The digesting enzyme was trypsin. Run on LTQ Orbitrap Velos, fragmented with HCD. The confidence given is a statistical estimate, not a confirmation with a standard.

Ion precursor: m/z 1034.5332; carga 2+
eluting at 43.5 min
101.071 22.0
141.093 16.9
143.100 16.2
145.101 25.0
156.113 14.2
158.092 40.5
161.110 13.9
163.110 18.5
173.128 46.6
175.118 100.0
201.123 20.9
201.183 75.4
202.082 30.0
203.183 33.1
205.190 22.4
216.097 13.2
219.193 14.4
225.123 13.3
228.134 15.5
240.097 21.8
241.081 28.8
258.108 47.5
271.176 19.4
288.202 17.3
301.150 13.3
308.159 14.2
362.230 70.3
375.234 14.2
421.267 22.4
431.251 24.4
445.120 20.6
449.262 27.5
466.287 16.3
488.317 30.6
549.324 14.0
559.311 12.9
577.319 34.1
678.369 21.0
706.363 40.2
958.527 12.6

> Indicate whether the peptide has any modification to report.
Yes. Present: an iTRAQ 8-plex tag on the N-terminus and oxidation on M7.

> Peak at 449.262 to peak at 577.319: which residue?
The peaks are 128.057 apart, matching glutamine (Q) with residue mass 128.059.

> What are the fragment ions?
175.118 y1 +R, 288.202 y2 +L, 375.234 y3 +S, 488.317 y4 +L, 958.527 y8, 362.230 b1 +[+304.2054]-G, 449.262 b2 +S, 577.319 b3 +Q, 706.363 b4 +E, 158.092 y1-17, 271.176 y2-17, 431.251 b2-18, 559.311 b3-18, 421.267 a2, 549.324 a3, 678.369 a4, 173.128 LS-28 internal, 201.123 LS internal, 202.082 SN internal, 216.097 SQ internal, 228.134 VQ internal, 240.097 QE-18 internal, 258.108 QE internal, 301.150 SNV internal, 101.071 imm. Q

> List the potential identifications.
1. [+304.2054]-GSQELGM[+15.9949]SNVQELSLR | 0.99